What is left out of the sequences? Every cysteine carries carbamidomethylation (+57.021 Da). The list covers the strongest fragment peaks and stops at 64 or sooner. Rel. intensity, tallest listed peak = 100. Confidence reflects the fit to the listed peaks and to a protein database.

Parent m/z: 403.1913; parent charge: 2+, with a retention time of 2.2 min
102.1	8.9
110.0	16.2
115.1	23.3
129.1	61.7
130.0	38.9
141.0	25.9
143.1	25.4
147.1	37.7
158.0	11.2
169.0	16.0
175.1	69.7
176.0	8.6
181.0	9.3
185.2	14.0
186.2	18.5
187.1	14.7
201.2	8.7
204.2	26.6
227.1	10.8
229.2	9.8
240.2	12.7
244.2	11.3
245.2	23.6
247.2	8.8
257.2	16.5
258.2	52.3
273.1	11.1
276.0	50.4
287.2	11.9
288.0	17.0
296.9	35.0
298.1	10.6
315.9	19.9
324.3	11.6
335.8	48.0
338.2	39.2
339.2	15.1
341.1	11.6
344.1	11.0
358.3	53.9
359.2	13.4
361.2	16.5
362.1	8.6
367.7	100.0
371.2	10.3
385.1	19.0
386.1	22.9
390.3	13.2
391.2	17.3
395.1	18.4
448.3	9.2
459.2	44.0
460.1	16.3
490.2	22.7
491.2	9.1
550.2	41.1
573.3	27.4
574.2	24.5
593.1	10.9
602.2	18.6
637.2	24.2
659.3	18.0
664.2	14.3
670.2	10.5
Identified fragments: y1 +K at 147.1, y2 +E at 276.0, y3 +D at 391.2, y4 +V at 490.2, y5 +M(ox) at 637.2, y6^2 +P at 367.7, b2 +AP at 169.0, y1-H2O at 129.1, a2 at 141.0, a3 at 288.0, y4 13C at 491.2
Match: APM(ox)VDEK (confidence 99%)
Modifications: oxidation on M3; Molecular formula: C33H56N8O13S; Theoretical neutral mass: 804.3688 Da; Intensity explained: 26%; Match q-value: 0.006; Source protein: Metal cation symporter ZIP14 (SLC39A14, Q15043); Location: 298-304; Species: Homo sapiens

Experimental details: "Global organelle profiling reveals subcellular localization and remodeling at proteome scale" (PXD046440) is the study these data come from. Organisms in this study: Homo sapiens and Human coronavirus OC43. Conditions of this sample: strain: HEK293; material: cells. Proteolysis was carried out with trypsin. Fragmentation by HCD; spectra measured on Orbitrap Fusion Lumos. MS2 resolution: low (0.5 m/z tolerance).